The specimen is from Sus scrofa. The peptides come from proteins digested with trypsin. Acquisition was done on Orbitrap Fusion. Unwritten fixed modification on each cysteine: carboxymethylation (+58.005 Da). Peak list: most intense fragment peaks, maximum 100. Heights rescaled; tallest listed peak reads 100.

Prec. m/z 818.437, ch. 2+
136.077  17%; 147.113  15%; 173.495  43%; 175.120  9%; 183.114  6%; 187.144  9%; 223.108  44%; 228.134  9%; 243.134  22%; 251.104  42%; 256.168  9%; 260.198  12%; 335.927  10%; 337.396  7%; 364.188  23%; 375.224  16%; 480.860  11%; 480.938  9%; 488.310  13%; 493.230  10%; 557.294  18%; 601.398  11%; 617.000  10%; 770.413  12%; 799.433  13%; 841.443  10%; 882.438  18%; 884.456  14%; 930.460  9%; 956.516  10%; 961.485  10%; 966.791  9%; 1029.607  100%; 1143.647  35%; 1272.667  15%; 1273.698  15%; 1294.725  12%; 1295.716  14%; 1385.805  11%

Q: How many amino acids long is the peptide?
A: 14 residues in total.

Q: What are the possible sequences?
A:
1. SYLENPSLMLLDLK | 0.99

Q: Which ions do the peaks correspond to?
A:
136.08: imm Y
147.11: y(1)
223.11: a(2)
243.13: internal-LE
251.10: b(2)
260.20: y(2)
364.19: b(3)
375.22: y(3)
488.31: y(4)
493.23: b(4)
601.40: y(5)
1029.61: y(9)
1143.65: y(10)

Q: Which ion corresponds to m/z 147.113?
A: Identity of m/z 147.113: y(1) - the last residue (K), charge 1+.

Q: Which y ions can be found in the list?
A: y1, y2, y3, y4, y5, y9 and y10.

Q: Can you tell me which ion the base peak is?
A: You are looking at y(9) at m/z 1029.607, which corresponds to the last 9 residues (PSLMLLDLK), charge 1+.